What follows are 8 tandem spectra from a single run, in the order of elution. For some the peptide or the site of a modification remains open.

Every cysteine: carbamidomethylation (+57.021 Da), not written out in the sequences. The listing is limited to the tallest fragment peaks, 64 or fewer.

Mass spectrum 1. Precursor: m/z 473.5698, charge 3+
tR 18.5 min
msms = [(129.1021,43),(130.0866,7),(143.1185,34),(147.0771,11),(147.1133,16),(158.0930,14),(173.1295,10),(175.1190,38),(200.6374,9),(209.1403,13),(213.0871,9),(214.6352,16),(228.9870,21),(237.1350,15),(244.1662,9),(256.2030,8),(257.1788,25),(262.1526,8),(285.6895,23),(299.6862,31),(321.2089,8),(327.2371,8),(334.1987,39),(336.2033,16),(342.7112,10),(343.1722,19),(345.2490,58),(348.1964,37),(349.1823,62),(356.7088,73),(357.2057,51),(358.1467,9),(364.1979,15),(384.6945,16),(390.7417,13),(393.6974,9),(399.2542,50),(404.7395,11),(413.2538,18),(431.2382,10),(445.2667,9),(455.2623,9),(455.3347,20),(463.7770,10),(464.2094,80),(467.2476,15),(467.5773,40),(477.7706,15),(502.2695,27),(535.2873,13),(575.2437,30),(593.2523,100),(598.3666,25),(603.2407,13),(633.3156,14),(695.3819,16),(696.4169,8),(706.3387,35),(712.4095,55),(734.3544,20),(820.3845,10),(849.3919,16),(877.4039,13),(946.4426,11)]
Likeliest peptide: HVVHPDTMAAANR
Match probability: 0.99
Theoretical neutral mass: 1417.6885 Da
Bond coverage: 9 of 12
Fragment assignments: 175.1190 is y1, 431.2382 is y4, 502.2695 is y5, 633.3156 is y6, 734.3544 is y7, 849.3919 is y8, 946.4426 is y9, 237.1350 is b2, 336.2033 is b3, 343.1722 is b6^2+, 393.6974 is b7^2+, 158.0930 is y1-NH3, 384.6945 is b7-H2O^2+, 209.1403 is a2

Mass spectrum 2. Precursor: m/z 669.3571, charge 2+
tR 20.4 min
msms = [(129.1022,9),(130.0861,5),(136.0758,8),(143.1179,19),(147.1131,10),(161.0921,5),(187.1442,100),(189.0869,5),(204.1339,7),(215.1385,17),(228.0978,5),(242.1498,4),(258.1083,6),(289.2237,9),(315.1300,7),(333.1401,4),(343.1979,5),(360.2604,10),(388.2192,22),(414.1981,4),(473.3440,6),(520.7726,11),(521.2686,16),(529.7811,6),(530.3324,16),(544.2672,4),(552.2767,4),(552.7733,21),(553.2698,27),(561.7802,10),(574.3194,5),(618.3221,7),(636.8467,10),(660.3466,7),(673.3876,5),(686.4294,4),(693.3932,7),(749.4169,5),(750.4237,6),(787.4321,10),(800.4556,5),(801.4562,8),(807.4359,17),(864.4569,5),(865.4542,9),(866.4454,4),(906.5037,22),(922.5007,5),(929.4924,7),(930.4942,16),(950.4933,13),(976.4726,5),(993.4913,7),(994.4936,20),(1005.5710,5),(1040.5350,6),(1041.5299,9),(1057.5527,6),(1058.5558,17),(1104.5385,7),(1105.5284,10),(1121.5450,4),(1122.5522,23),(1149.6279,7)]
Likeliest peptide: K(me)STGSVVNYPSGK
Match probability: 0.40
Fragment assignments: 147.1131 is y1, 204.1339 is y2, 388.2192 is b4, 574.3194 is b6, 673.3876 is b7, 787.4321 is b8, 950.4933 is b9, 129.1022 is y1-H2O, 130.0861 is y1-NH3, 922.5007 is a9, 660.3466 is p-H2O^2+, 136.0758 is Imm-Y

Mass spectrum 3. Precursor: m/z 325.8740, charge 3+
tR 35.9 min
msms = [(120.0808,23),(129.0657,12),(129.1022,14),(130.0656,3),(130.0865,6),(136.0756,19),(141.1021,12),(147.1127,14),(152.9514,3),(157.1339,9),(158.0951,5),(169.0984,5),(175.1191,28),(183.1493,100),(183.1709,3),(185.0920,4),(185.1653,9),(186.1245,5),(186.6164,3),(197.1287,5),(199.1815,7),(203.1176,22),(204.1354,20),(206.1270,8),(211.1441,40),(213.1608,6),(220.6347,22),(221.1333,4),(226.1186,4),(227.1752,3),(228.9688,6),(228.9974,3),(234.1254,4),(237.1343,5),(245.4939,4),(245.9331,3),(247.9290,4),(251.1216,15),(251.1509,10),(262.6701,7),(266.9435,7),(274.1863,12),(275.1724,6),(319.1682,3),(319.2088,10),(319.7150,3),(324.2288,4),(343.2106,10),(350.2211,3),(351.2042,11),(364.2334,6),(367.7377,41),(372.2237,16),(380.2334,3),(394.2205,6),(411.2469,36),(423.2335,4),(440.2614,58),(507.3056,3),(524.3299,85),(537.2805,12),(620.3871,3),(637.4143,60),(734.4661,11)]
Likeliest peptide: GAIPLLHVR
Match probability: 0.99
Theoretical neutral mass: 974.6025 Da
Bond coverage: 7 of 8
Fragment assignments: 175.1191 is y1, 274.1863 is y2, 411.2469 is y3, 206.1270 is y3^2+, 524.3299 is y4, 262.6701 is y4^2+, 637.4143 is y5, 319.2088 is y5^2+, 734.4661 is y6, 367.7377 is y6^2+, 245.4939 is y6^3+, 129.0657 is b2, 158.0951 is y1-NH3, 394.2205 is y3-NH3, 507.3056 is y4-NH3, 620.3871 is y5-NH3, 324.2288 is int(IPL), 350.2211 is int(LHV), 364.2334 is int(LLH)

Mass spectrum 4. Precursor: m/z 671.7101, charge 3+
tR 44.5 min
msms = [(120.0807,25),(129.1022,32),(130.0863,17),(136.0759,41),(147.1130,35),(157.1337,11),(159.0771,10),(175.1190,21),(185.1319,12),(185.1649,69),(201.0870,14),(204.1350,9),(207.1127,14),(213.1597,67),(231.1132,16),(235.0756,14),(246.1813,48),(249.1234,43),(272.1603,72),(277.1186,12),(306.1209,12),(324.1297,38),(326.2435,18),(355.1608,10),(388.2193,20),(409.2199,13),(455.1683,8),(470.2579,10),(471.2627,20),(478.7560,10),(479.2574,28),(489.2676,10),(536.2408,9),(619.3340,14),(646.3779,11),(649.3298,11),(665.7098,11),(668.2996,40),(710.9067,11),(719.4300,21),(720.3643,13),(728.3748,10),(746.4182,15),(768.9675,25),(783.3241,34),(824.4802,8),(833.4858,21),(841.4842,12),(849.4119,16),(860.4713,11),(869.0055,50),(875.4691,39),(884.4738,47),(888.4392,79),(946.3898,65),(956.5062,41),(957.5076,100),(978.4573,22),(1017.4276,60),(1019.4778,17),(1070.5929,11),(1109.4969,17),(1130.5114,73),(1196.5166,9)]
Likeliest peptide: no peptide assigned

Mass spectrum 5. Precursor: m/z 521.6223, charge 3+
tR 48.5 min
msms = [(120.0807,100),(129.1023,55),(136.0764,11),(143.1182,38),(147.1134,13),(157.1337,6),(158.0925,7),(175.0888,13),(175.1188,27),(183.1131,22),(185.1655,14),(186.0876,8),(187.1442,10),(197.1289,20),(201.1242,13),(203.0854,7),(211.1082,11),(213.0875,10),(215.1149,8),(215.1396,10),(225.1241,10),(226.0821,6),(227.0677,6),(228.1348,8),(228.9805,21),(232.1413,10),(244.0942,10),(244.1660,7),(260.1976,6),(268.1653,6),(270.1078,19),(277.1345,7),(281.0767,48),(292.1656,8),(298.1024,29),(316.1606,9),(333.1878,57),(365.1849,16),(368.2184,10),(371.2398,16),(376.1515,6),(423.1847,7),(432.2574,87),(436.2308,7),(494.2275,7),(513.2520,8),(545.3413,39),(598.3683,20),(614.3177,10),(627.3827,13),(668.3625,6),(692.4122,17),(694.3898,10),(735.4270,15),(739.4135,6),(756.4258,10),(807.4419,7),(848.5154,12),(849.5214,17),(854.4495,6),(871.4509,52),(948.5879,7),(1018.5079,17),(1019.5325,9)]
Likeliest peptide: SGIK(me)LNEDFLVTGR
Match probability: 0.80
Fragment assignments: 175.1188 is y1, 232.1413 is y2, 333.1878 is y3, 432.2574 is y4, 545.3413 is y5, 692.4122 is y6, 807.4419 is y7, 627.3827 is b6, 756.4258 is b7, 871.4509 is b8, 436.2308 is b8^2+, 1018.5079 is b9, 158.0925 is y1-NH3, 215.1149 is y2-NH3, 316.1606 is y3-NH3, 183.1131 is int(VT-H2O), 201.1242 is int(VT), 226.0821 is int(NE-H2O), 228.1348 is int(LN), 244.0942 is int(NE), 120.0807 is Imm-F

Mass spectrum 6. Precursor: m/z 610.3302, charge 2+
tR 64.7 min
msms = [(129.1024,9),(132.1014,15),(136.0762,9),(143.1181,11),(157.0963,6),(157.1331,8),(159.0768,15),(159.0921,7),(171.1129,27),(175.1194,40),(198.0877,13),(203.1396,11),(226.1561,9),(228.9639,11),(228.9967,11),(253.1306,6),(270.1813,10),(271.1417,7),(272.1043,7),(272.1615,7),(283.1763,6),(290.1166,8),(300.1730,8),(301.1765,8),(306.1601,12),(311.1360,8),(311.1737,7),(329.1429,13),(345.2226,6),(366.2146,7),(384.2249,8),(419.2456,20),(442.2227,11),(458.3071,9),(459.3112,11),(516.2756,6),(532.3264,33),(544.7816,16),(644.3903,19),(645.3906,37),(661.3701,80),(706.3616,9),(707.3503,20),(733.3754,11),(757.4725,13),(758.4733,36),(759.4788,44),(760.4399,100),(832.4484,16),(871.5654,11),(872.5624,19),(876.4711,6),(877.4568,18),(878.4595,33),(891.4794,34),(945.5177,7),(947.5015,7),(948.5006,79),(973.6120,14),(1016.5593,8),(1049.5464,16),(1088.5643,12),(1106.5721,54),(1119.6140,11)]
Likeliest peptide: LGTGMVELLMR
Match probability: 0.99
Theoretical neutral mass: 1218.6465 Da
Bond coverage: 10 of 10
Fragment assignments: 175.1194 is y1, 306.1601 is y2, 419.2456 is y3, 532.3264 is y4, 661.3701 is y5, 760.4399 is y6, 891.4794 is y7, 948.5006 is y8, 1049.5464 is y9, 1106.5721 is y10, 171.1129 is b2, 272.1615 is b3, 516.2756 is y9-H2O^2+, 1088.5643 is y10-H2O, 544.7816 is y10-H2O^2+, 311.1737 is b4-H2O, 143.1181 is a2, 159.0768 is int(GT), 272.1043 is int(TGM-H2O), 290.1166 is int(TGM)

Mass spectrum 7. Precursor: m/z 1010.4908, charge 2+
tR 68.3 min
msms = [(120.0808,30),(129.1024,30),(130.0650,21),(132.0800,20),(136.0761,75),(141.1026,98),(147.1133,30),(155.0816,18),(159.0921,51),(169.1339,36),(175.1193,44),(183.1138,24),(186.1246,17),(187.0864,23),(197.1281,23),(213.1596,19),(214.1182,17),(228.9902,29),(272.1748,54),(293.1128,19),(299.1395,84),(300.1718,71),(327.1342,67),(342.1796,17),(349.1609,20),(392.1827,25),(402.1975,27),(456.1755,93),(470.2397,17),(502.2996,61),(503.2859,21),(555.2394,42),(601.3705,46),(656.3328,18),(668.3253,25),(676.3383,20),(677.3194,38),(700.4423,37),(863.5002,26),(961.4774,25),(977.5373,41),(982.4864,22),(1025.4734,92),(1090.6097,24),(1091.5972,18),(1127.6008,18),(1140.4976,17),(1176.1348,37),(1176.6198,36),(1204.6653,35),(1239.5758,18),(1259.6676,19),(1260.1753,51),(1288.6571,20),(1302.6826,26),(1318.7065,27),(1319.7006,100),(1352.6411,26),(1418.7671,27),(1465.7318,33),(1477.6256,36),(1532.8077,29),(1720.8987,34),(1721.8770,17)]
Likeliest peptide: YYEVILVDPHNPVIM(ox)SD
Match probability: 0.90
Runners-up: YYEVILVDPHNP(ox)VIMSD [0.05]
The fragments leave the site open.
Theoretical neutral mass: 2018.9659 Da
Bond coverage: 8 of 16
Fragment assignments (top candidate): 677.3194 is y6, 1025.4734 is y9, 1140.4976 is y10, 1239.5758 is y11, 1352.6411 is y12, 1465.7318 is y13, 327.1342 is b2, 456.1755 is b3, 555.2394 is b4, 668.3253 is b5, 961.4774 is y9-CH4SO, 1288.6571 is y12-CH4SO, 299.1395 is a2, 349.1609 is int(PHN), 392.1827 is int(YEV), 136.0761 is Imm-Y

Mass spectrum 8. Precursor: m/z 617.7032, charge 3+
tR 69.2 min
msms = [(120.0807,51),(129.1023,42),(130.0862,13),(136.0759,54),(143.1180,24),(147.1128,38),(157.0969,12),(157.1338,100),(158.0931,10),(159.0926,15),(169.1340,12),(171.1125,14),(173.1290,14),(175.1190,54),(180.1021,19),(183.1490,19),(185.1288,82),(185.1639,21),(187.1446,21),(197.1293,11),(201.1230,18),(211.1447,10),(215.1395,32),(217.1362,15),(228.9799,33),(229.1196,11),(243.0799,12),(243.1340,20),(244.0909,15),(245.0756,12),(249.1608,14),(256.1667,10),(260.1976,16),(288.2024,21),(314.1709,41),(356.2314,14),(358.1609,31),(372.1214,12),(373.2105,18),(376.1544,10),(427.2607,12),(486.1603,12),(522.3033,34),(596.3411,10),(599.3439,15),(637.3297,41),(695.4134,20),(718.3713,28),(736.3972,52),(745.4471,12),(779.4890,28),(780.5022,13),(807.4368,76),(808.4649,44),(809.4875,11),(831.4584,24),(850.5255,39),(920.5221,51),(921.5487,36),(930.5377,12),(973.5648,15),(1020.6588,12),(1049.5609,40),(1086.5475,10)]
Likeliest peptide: IK(me)PNEVILVIDASLGQK
Match probability: 0.30
Runners-up: IKPNE(me)VILVIDASLGQK [0.10]
The fragments leave the site open.
Fragment assignments (top candidate): 147.1128 is y1, 718.3713 is y7, 831.4584 is y8, 930.5377 is y9, 522.3033 is y10^2+, 596.3411 is b5, 695.4134 is b6, 1020.6588 is b9, 129.1023 is y1-H2O, 130.0862 is y1-NH3

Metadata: Sample details: organism: Metallosphaera javensis; material: whole cells; treatment: none (host monoculture). Proteolysis was carried out with trypsin. How were the spectra acquired? On Orbitrap Exploris 480, using HCD.